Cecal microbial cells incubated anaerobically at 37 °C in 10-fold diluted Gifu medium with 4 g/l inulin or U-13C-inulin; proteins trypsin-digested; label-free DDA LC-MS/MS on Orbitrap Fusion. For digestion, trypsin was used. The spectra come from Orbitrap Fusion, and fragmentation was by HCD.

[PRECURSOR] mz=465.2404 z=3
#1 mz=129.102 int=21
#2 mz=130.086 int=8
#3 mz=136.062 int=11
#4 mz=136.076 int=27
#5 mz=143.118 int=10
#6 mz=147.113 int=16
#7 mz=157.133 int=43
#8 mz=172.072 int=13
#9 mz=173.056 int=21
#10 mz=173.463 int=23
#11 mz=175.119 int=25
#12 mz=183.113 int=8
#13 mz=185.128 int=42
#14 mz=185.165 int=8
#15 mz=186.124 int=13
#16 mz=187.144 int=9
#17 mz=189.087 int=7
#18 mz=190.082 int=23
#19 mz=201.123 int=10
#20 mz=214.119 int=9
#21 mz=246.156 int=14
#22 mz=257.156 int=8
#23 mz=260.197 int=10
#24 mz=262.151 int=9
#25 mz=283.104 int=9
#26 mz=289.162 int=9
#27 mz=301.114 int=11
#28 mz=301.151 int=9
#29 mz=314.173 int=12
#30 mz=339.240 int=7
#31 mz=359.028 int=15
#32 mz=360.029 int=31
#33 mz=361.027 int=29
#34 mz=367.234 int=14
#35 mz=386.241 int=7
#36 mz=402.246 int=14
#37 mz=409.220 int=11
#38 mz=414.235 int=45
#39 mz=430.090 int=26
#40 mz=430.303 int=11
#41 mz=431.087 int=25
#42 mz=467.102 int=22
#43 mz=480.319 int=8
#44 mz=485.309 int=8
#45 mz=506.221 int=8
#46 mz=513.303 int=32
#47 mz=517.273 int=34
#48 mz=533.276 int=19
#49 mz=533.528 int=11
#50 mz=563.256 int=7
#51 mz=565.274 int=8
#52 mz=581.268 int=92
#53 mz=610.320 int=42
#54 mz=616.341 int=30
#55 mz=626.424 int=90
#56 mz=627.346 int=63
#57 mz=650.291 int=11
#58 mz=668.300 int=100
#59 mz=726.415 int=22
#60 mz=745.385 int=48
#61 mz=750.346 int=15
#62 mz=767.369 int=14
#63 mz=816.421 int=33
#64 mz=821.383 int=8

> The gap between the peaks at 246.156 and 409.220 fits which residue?
Difference 163.064, in line with tyrosine (Y) (residue mass 163.063).

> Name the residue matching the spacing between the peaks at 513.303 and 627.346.
The separation is 114.043, consistent with asparagine (N) at residue mass 114.043.

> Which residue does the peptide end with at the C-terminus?
It is arginine (R).

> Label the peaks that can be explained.
175.119: y1; 246.156: y2; 409.220: y3; 581.268: y5; 668.300: y6; 767.369: y7; 186.124: b2; 301.151: b3; 414.235: b4; 513.303: b5; 257.156: b5(2+); 627.346: b6; 726.415: b7; 563.256: y5-H2O; 650.291: y6-H2O; 750.346: y7-NH3; 610.320: b6-NH3; 386.241: a4; 485.309: a5; 173.056: internal GD; 214.119: internal VN; 136.076: imm. Y

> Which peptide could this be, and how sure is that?
KGDIVNVSDGYAR (very strong)

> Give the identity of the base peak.
The signal at m/z 668.300 corresponds to y6, namely the last 6 residues (SDGYAR), charge 1+.